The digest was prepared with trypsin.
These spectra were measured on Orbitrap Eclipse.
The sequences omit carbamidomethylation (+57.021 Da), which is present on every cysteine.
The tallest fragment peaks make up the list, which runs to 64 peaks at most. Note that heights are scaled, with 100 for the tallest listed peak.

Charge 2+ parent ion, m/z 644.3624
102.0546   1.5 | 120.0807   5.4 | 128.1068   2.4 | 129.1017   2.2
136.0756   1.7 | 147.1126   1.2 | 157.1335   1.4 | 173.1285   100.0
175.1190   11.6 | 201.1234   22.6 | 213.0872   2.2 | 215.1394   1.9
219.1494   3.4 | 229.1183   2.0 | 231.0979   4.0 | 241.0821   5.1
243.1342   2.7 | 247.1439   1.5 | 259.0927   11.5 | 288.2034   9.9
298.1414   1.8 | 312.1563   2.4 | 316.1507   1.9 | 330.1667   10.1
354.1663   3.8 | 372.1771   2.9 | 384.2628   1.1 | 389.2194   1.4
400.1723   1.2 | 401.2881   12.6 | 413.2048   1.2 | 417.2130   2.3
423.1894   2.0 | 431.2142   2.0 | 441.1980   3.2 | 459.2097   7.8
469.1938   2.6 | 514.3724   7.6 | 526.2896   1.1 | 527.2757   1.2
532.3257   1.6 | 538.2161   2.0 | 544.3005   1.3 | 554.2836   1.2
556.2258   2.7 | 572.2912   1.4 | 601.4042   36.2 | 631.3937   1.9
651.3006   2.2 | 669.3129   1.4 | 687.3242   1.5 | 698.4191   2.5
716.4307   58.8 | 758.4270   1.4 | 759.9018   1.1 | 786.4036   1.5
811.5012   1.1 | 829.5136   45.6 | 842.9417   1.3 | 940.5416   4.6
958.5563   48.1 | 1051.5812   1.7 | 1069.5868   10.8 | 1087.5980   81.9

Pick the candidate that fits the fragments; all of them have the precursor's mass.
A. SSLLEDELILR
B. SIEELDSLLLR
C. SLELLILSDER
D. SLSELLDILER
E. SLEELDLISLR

(B)

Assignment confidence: near certain
Peak identities: 175.1190 is y1 | 288.2034 is y2 | 401.2881 is y3 | 514.3724 is y4 | 601.4042 is y5 | 716.4307 is y6 | 829.5136 is y7 | 958.5563 is y8 | 1087.5980 is y9 | 544.3005 is y9²⁺ | 201.1234 is b2 | 330.1667 is b3 | 459.2097 is b4 | 572.2912 is b5 | 687.3242 is b6 | 384.2628 is y3-NH3 | 698.4191 is y6-H2O | 811.5012 is y7-H2O | 940.5416 is y8-H2O | 1069.5868 is y9-H2O | 312.1563 is b3-H2O | 441.1980 is b4-H2O | 554.2836 is b5-H2O | 669.3129 is b6-H2O | 173.1285 is a2 | 431.2142 is a4 | 215.1394 is int(IE-CO) | 229.1183 is int(LD) | 231.0979 is int(EE-CO) | 241.0821 is int(EE-H2O) | 243.1342 is int(IE) | 259.0927 is int(EE) | 298.1414 is int(LDS-H2O) | 316.1507 is int(LDS) | 354.1663 is int(IEE-H2O) | 372.1771 is int(IEE) | 102.0546 is immonium E